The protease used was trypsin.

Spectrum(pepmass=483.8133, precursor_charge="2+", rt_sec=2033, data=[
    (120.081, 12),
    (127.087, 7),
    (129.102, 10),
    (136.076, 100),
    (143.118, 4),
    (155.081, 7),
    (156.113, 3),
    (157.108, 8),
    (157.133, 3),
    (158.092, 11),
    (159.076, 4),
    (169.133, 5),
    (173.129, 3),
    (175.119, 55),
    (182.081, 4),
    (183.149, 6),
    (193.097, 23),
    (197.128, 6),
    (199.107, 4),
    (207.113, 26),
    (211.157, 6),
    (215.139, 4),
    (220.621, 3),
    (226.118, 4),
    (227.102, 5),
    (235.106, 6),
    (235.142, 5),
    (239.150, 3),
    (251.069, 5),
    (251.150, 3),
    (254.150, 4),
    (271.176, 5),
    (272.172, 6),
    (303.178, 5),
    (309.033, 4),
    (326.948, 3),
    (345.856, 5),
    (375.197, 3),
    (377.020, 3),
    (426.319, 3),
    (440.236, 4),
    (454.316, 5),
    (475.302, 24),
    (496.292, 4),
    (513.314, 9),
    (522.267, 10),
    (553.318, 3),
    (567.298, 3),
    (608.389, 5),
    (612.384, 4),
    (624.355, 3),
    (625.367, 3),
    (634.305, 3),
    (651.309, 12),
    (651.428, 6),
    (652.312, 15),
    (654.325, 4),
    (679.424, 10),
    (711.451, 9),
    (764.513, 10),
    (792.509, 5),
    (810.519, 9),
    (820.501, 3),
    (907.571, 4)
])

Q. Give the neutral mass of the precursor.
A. The calculation (m/z − 1.00728) × 2 returns 965.612 Da.

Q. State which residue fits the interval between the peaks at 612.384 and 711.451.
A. gap=99.067; residue=valine (V); residue mass=99.068

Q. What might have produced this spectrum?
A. RVVVPGALR
ID confidence: 0.99
Close rivals: nothing close

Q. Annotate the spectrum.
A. 157.11 is y1-H2O, 158.09 is y1-NH3, 175.12 is y1, 226.12 is int(PGA), 239.15 is b2-NH3, 254.15 is int(VPG), 271.18 is y2-NH3, 426.32 is a4, 454.32 is b4, 475.30 is p-NH3 2+, 496.29 is y5-NH3, 513.31 is y5, 608.39 is b6, 612.38 is y6, 651.43 is a7, 679.42 is b7, 711.45 is y7, 764.51 is a8, 792.51 is b8, 810.52 is y8

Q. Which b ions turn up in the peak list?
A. b4, b6, b7 and b8.

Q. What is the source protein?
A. Ribosomal protein L13Ae (PTSG_08719, F2UKH5, Salpingoeca rosetta), residues 116 to 124.

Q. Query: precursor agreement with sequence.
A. Calculation gives m/z 483.8140, hence an error of -1.4 ppm.